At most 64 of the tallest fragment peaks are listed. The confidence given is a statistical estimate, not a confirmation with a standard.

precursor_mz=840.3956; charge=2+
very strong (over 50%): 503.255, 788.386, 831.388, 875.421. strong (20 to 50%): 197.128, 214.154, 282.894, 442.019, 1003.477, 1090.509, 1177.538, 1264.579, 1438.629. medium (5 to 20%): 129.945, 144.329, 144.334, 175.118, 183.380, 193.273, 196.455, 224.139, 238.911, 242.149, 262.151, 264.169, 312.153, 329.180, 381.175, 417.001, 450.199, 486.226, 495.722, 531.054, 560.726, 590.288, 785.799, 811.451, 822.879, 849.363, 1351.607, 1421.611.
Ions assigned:
788.386: y(8)
503.255: b(5)
831.388: p-H2O^2
875.421: y(9)
1438.629: y(15)
214.154: a(2)
1090.509: b(11)
1264.579: y(13)
1177.538: b(12)
1003.477: y(10)
1351.607: y(14)
590.288: b(6)
329.180: b(3)
242.149: b(2)
312.153: b(3)-NH3
262.151: y(2)
224.139: b(2)-H2O
175.118: y(1)
1421.611: y(15)-NH3
486.226: b(5)-NH3
Putative peptide: QLSSSSSQSPTSPGSSR
Chance of being right: 99%
Mods: none
Elemental formula: C65H110N22O30
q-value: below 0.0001
Measured neutral mass: 1678.777 Da

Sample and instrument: Source organism: Sparus aurata. Digestion protease: trypsin. Run on Q Exactive.